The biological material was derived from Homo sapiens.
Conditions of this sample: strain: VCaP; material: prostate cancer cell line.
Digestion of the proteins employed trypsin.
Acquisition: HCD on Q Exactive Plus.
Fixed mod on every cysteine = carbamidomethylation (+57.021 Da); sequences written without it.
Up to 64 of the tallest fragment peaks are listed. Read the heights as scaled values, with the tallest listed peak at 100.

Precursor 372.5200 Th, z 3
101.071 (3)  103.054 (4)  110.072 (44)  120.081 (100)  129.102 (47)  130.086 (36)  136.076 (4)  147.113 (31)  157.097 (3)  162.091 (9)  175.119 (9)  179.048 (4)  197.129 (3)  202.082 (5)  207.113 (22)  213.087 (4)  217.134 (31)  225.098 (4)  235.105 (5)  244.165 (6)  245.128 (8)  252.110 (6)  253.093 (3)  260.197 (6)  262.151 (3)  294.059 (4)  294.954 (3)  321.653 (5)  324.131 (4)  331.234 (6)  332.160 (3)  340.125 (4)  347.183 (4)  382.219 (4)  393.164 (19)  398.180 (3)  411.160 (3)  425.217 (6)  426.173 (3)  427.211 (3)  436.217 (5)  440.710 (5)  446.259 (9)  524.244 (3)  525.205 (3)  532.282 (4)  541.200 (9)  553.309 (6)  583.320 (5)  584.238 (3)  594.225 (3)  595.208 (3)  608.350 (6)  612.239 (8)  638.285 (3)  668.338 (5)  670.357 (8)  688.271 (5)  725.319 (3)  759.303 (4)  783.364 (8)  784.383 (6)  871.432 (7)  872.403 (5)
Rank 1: MLFDYLADK (80%)
Observed mass: 1114.538 Da
Fragment annotation:
m/z 120.081: immonium F
m/z 129.102: y1-H2O
m/z 130.086: y1-NH3
m/z 136.076: immonium Y
m/z 147.113: y1
m/z 217.134: a2
m/z 245.128: b2
m/z 427.211: y7-H2O 2+
m/z 436.217: y7 2+
m/z 446.259: y4
m/z 783.364: b6
m/z 871.432: y7